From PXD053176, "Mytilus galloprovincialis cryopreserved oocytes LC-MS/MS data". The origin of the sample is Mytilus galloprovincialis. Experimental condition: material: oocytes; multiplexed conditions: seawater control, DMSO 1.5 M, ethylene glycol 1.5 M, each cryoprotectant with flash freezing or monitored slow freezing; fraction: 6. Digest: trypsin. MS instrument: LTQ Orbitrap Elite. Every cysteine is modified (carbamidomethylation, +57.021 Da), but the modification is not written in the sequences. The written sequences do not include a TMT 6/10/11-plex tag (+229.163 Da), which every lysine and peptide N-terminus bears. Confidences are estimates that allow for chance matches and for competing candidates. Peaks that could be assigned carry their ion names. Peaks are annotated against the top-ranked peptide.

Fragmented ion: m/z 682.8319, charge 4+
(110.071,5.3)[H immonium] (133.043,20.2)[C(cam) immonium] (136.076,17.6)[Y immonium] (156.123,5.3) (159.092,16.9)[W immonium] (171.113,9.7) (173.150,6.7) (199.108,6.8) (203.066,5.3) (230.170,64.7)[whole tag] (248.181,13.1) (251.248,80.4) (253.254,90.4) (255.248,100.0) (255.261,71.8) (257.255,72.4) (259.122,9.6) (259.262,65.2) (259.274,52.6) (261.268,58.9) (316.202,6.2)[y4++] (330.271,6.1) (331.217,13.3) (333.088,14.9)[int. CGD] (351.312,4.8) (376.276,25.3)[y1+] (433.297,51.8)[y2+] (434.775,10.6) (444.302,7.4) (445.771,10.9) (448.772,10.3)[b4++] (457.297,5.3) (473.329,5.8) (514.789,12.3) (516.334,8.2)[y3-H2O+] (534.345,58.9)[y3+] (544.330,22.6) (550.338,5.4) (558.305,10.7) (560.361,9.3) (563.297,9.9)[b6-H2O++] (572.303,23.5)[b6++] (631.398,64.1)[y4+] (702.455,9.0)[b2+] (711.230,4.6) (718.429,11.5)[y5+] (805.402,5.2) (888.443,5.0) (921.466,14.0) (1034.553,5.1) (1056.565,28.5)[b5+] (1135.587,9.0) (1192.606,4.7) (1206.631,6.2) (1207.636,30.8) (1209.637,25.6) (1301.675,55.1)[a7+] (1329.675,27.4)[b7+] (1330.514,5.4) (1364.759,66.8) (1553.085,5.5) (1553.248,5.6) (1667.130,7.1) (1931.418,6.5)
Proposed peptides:
* KDGHCSWYGECGDSPTGK (prob. 99%)
Formula: C108[13C]12H181N28[15N]3O37S2
Monoisotopic mass: 2727.2990 Da
Intensity explained: 35%
Backbone bonds with an ion: 10 of 17
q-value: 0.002
Protein: Niemann-Pick C1 protein (MGAL_10B056956, A0A8B6FCZ5)
Residues: 25-42
Species: Mytilus galloprovincialis